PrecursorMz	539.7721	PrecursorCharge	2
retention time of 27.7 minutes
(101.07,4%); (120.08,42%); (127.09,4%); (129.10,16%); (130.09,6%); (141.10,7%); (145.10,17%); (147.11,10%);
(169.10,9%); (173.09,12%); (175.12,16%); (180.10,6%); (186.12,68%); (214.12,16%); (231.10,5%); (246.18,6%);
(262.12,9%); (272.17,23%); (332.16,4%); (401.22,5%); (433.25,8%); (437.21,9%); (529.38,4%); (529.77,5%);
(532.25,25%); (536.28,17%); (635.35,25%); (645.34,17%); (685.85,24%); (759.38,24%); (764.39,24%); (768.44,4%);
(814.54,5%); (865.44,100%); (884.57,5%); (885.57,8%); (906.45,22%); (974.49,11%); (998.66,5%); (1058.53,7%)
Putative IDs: {"TAFNIMEPR": 0.99}
Calculated mass: 1077.5277 Da
Share of listed intensity explained: 32%
Bonds covered: 7 of 8
Neutral mass: 1077.530 Da
Order not fixed by the main ion series: T1-A2
Peak assignments:
(101.07,4%) (?); (120.08,42%) (imm(F)); (127.09,4%) (?); (129.10,16%) (?); (130.09,6%) (?); (141.10,7%) (?); (145.10,17%) (a2); (147.11,10%) (?);
(169.10,9%) (?); (173.09,12%) (b2); (175.12,16%) (y1); (180.10,6%) (?); (186.12,68%) (?); (214.12,16%) (?); (231.10,5%) (?); (246.18,6%) (?);
(262.12,9%) (?); (272.17,23%) (y2); (332.16,4%) (?); (401.22,5%) (y3); (433.25,8%) (?); (437.21,9%) (?); (529.38,4%) (?); (529.77,5%) (?);
(532.25,25%) (y4); (536.28,17%) (?); (635.35,25%) (?); (645.34,17%) (y5); (685.85,24%) (?); (759.38,24%) (y6); (764.39,24%) (?); (768.44,4%) (?);
(814.54,5%) (?); (865.44,100%) (?); (884.57,5%) (?); (885.57,8%) (?); (906.45,22%) (y7); (974.49,11%) (?); (998.66,5%) (?); (1058.53,7%) (?)

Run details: Sample organism: Akkermansia muciniphila ATCC BAA-835. Conditions of this sample: strain: MucT (ATCC BAA-835); material: cells; medium: basal medium; treatment: vehicle control; time: 12 h. Digestion of the proteins employed trypsin. Instrument and fragmentation method: Orbitrap Exploris 480, HCD.